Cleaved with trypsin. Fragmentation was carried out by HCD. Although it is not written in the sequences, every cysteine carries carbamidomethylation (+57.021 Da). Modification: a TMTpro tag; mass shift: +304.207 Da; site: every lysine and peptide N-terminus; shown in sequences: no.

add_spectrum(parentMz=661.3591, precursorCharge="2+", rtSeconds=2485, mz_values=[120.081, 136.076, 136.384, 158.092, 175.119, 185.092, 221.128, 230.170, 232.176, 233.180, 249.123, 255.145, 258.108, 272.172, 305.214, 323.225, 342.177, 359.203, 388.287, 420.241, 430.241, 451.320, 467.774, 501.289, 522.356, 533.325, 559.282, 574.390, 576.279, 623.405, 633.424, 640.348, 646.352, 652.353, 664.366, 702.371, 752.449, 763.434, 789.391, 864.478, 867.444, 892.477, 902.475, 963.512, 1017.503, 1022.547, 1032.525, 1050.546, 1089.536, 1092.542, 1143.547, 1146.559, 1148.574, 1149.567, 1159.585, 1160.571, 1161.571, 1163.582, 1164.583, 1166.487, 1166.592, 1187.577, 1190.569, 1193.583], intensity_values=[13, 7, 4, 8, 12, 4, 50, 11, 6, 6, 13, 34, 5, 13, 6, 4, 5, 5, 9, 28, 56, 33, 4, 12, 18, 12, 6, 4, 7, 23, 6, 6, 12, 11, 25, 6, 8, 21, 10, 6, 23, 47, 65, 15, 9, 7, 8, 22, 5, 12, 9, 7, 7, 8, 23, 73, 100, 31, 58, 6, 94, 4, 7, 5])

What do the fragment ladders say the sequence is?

Precursor m/z = 661.3591, charge = 2+, neutral mass = 1320.704 Da.

Starting from water plus a proton (19.018), the y series reads from the C-terminus:
y1 175.119: +156.101 = R
y2 272.172: +97.053 = P
y3 359.203: +87.031 = S
y4 430.241: +71.038 = A
y5 559.282: +129.041 = E
y7 789.391: +230.109 = a gap that could be E + T, or M + V
y8 902.475: +113.084 = L/I
MH+ minus the last y ion: 419.24 = D with the terminal +304.21

The b series goes from the N-terminus, and its starting value is a proton (1.007):
b1 420.241: +419.234 = D with the terminal +304.21
b2 533.325: +113.084 = L/I
b3 664.366: +131.041 = M
b4 763.434: +99.068 = V
b5 892.477: +129.043 = E
b6 963.512: +71.035 = A
b7 1050.546: +87.034 = S
Whole peptide (MH+, less water) minus the last b ion: 253.15 = a gap that could be P + R

The match is DLMVEASPR (calculated mass 1320.703 Da). The masses do not tell L from I, so that choice is not read from the ladders.

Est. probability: 0.99
Interpreted peaks:
  175.119 y1
  272.172 y2
  359.203 y3
  430.241 y4
  559.282 y5
  789.391 y7
  902.475 y8
  420.241 b1
  533.325 b2
  664.366 b3
  763.434 b4
  892.477 b5
  963.512 b6
  1050.546 b7
  158.092 y1-NH3
  255.145 y2-NH3
  342.177 y3-NH3
  646.352 b3-H2O
  1032.525 b7-H2O
  864.478 a5
  1022.547 a7
  652.353 p-H2O(2+)
  305.214 whole tag